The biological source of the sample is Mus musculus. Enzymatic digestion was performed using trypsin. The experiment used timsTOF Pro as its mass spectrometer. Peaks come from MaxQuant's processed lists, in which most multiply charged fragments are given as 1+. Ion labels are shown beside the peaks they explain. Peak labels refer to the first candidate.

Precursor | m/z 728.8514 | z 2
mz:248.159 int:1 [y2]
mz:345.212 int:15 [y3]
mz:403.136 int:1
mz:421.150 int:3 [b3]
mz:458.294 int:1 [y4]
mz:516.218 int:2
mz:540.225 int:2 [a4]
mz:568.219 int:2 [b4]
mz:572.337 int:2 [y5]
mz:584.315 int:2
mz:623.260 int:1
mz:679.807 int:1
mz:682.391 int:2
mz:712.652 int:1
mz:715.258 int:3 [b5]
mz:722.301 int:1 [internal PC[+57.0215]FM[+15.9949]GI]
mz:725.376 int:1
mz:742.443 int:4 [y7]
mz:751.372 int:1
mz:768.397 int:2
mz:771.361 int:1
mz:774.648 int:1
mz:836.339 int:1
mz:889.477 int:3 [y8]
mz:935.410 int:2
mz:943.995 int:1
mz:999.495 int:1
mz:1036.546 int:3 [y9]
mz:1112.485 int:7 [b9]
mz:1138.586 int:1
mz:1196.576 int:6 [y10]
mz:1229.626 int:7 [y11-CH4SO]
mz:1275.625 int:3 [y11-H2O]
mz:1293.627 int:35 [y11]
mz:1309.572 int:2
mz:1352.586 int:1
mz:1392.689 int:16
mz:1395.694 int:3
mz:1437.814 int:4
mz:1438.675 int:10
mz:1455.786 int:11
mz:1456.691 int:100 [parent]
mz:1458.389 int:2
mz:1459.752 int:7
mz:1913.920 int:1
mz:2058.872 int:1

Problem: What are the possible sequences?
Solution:
1. YPC[+57.0215]FM[+15.9949]GINIPTK | 0.99

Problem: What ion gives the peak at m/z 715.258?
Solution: The peak at m/z 715.258 is b5: the first 5 residues (YPCFM), charge 1+.